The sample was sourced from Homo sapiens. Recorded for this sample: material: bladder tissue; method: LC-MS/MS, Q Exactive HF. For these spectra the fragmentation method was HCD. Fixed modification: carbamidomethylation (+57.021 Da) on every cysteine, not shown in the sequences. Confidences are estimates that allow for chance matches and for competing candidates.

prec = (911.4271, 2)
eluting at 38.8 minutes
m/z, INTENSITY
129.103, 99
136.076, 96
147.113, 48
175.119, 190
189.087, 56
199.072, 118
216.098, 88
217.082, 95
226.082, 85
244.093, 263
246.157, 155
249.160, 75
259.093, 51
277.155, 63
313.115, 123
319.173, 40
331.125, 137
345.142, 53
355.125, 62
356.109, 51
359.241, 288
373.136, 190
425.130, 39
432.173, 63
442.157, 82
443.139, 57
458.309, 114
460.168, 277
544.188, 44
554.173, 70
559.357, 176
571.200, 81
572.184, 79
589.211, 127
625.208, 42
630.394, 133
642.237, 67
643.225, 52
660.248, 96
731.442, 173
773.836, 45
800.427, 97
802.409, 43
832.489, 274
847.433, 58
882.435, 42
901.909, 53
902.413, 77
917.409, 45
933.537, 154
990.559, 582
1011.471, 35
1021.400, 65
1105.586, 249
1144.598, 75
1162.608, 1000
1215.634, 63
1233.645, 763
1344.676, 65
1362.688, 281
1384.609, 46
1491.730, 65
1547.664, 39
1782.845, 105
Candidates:
1. N[Deamidated]TNEEAGDGTTTATVLAR: 60%
2. NTN[Deamidated]EEAGDGTTTATVLAR: 40%
Positional isomers that this scan does not fully resolve.
Protein match: 60 kDa heat shock protein, mitochondrial (HSPD1, P10809) | Position in protein: 104-121 | Observed mass: 1820.840 Da
Assignments under the best match:
- y1, 175.119
- a2, 189.087
- b2-H2O, 199.072
- internal-TN, 216.098
- b2, 217.082
- internal-NE-H2O, 226.082
- internal-NE, 244.093
- y2, 246.157
- internal-EE, 259.093
- b3-H2O, 313.115
- b3, 331.125
- internal-TNE, 345.142
- internal-NEE-H2O, 355.125
- y3, 359.241
- internal-NEE, 373.136
- a4, 432.173
- b4-H2O, 442.157
- b4-NH3, 443.139
- y4, 458.309
- b4, 460.168
- y5, 559.357
- b5-H2O, 571.200
- b5-NH3, 572.184
- b5, 589.211
- y6, 630.394
- b6-H2O, 642.237
- b6-NH3, 643.225
- b6, 660.248
- y7, 731.442
- y8, 832.489
- y9, 933.537
- y10, 990.559
- y11, 1105.586
- y12-H2O, 1144.598
- y12, 1162.608
- y13-H2O, 1215.634
- y13, 1233.645
- y14-H2O, 1344.676
- y14, 1362.688
- y15, 1491.730